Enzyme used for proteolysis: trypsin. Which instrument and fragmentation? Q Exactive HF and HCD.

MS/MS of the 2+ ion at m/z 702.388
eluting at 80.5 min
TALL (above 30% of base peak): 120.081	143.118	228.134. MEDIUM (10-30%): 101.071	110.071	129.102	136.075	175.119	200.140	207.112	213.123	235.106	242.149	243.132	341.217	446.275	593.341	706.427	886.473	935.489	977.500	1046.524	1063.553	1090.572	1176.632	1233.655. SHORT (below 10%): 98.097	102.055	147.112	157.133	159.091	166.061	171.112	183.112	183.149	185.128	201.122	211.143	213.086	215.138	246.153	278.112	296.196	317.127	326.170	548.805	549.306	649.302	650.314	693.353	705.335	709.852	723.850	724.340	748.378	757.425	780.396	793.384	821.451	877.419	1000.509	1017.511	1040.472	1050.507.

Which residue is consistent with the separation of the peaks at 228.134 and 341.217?
A difference of 113.083 is observed; it matches leucine or isoleucine (L/I), residue mass 113.084.

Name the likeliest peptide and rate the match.
1) (cam)-LGLQNDLFSLAR 0.85

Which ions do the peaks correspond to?
101.071 [imm. Q], 120.081 [imm. F], 143.118 [a1], 157.133 [int. LA-CO], 171.112 [b1], 175.119 [y1], 183.112 [int. SL-H2O], 185.128 [int. LA], 200.140 [a2], 201.122 [int. SL], 207.112 [int. FS-CO], 228.134 [b2], 235.106 [int. FS], 242.149 [int. LQ], 246.153 [y2], 341.217 [b3], 446.275 [y4], 593.341 [y5], 706.427 [y6], 821.451 [y7], 935.489 [y8], 1046.524 [y9-NH3], 1063.553 [y9], 1176.632 [y10], 1233.655 [y11]